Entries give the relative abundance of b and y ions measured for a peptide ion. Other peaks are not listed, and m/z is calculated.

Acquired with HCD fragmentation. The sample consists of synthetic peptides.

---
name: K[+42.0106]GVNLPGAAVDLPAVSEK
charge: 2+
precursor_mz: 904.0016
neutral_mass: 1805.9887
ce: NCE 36
peak_list:
  147.113: 8  # y1
  228.134: 54  # b2
  276.155: 2  # y2
  327.203: 59  # b3
  363.187: 27  # y3
  441.246: 36  # b4
  462.256: 12  # y4
  479.266: 1  # y9²⁺
  533.293: 4  # y5
  554.330: 34  # b5
  627.340: 3  # y13²⁺
  630.346: 100  # y6
  743.430: 32  # y7
  858.457: 17  # y8
  957.525: 7  # y9
  1028.562: 7  # y10
  1099.599: 4  # y11
  1156.621: 7  # y12
  1253.674: 52  # y13

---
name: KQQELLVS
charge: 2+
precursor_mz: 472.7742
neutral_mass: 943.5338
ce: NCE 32
peak_list:
  106.050: 22  # y1
  205.118: 26  # y2
  257.161: 5  # b2
  257.635: 3  # b4²⁺
  314.177: 3  # b5²⁺
  385.219: 4  # b3
  514.262: 29  # b4
  627.346: 81  # b5
  740.430: 100  # b6
  839.499: 6  # b7

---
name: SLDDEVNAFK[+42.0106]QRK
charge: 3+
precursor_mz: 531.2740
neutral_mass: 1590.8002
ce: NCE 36
peak_list:
  147.113: 3  # y1
  201.123: 34  # b2
  301.193: 1  # y4²⁺
  303.214: 9  # y2
  316.150: 4  # b3
  374.727: 8  # y5²⁺
  410.245: 9  # y6²⁺
  431.177: 4  # b4
  431.272: 17  # y3
  467.267: 27  # y7²⁺
  516.801: 24  # y8²⁺
  581.322: 16  # y9²⁺
  601.378: 33  # y4
  638.836: 16  # y10²⁺
  696.349: 48  # y11²⁺
  748.446: 56  # y5
  752.891: 3  # y12²⁺
  819.484: 51  # y6
  933.526: 100  # y7
  1032.595: 19  # y8
  1161.637: 3  # y9